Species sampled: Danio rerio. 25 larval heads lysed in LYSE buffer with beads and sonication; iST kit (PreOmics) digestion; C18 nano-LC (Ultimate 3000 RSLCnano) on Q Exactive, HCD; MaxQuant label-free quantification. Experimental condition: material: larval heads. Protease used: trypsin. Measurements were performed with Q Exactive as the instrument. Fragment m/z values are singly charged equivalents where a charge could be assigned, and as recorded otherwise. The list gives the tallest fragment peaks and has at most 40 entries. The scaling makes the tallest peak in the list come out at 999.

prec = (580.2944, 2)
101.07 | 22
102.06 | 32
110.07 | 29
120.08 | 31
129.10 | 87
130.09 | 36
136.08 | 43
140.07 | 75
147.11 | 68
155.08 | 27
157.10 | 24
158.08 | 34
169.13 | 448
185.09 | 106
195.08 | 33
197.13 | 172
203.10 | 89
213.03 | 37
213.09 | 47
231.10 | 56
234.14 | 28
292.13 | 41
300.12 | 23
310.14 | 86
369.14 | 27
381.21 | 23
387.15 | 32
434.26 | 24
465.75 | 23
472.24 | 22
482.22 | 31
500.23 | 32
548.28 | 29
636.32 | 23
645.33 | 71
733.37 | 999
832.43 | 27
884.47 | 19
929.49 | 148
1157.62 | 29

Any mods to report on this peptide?
No, none to report.

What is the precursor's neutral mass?
1158.574 Da, found by subtracting 1.00728 from the m/z and multiplying the difference by 2.

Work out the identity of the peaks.
147.11 y1 +K; 234.14 y2 +S; 434.26 y4 +SI; 636.32 y6 +SD; 733.37 y7 +P; 832.43 y8 +V; 929.49 y9 +P; 231.10 b2 +ET; 129.10 y1-H2O; 130.09 y1-NH3; 213.09 b2-H2O; 310.14 b3-H2O; 102.06 a1; 203.10 a2; 157.10 int(PS-CO); 169.13 int(PV-CO); 185.09 int(PS); 197.13 int(PV); 300.12 int(PSD); 381.21 int(PVPS); 387.15 int(PSDS); 500.23 int(PSDSI)

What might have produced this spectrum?
ETPVPSDSISK, probability 99%

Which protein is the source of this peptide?
Titin isoform X1 (ttn.1, A0AC58GHJ4), residues 3024 to 3034.

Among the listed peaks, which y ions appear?
y1, y2, y4, y6, y7, y8 and y9.

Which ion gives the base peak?
The annotation at m/z 733.37 is y7, which stands for the last 7 residues (PSDSISK), charge 1+.

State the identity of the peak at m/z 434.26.
The peak at m/z 434.26 is assigned to y4, which represents the last 4 residues (SISK), charge 1+.